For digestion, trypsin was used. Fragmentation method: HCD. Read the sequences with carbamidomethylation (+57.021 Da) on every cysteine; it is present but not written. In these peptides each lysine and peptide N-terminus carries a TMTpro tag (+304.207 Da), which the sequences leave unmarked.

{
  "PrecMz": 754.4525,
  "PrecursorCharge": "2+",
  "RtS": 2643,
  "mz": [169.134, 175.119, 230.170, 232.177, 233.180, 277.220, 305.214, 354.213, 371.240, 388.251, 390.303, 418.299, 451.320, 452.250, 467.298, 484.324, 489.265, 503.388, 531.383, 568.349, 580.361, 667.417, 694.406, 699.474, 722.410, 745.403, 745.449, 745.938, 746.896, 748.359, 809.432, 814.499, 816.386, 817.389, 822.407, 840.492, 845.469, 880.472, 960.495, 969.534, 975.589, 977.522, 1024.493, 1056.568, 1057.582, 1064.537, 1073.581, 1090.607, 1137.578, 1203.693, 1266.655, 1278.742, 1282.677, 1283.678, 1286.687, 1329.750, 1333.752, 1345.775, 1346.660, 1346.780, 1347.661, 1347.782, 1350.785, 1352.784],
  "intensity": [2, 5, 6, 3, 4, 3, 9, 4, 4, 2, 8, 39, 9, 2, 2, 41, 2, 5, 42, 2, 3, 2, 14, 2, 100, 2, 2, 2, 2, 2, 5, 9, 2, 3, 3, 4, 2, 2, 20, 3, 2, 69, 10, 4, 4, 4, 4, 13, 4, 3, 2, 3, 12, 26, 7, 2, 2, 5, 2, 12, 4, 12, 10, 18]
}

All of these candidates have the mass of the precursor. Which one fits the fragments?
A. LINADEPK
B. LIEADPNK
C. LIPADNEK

Select C (LIPADNEK). Matched b and y ions by option: 7 for A, 7 for B and 13 for C.

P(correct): 99%
Identified fragments:
- 451.32: y1
- 580.36: y2
- 694.41: y3
- 809.43: y4
- 880.47: y5
- 977.52: y6
- 489.27: y6 2+
- 1090.61: y7
- 418.30: b1
- 531.38: b2
- 699.47: b4
- 814.50: b5
- 1057.58: b7
- 960.50: y6-NH3
- 1073.58: y7-NH3
- 390.30: a1
- 503.39: a2
- 745.45: precursor-H2O 2+
- 745.94: precursor-NH3 2+
- 305.21: tag ion